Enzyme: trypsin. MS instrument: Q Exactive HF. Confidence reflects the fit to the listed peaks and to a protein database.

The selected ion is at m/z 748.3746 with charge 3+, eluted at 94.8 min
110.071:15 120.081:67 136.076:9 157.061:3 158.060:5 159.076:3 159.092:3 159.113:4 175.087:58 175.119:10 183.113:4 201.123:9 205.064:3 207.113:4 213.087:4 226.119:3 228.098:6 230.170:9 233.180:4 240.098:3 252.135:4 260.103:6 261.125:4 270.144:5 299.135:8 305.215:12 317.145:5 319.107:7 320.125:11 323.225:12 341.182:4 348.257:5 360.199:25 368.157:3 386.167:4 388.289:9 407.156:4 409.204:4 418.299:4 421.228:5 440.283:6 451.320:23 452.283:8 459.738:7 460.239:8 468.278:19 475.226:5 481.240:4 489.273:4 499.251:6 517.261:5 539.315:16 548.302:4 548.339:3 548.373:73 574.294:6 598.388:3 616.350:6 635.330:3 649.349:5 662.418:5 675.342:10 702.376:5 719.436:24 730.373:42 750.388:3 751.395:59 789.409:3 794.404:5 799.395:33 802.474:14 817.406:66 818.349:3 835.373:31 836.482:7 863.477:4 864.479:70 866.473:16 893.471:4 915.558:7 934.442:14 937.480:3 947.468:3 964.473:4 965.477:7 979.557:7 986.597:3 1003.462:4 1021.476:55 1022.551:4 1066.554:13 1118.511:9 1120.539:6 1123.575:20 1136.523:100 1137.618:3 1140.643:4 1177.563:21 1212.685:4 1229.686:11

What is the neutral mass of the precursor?
The expression (m/z − 1.00728) × 3 evaluates to 2242.102 Da.

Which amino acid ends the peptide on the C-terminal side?
R, that is, arginine.

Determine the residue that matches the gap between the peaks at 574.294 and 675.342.
A gap of 101.048 fits threonine (T), residue mass 101.048.

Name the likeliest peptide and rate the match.
[TMTpro]-FSPDLW[Oxidation]GVSVC[Carbamidomethyl]TVDGQR
Assignment confidence: good

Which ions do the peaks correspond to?
120.081 is immonium F; 159.092 is immonium W; 175.119 is y1; 305.215 is tag ion; 360.199 is y3; 452.283 is b1; 475.226 is y4; 539.315 is b2; 574.294 is y5; 675.342 is y6; 751.395 is b4; 818.349 is y7-NH3; 835.373 is y7; 836.482 is a5; 864.479 is b5; 934.442 is y8; 1003.462 is y9-H2O; 1021.476 is y9; 1066.554 is b6; 1120.539 is y10; 1123.575 is b7; 1177.563 is y11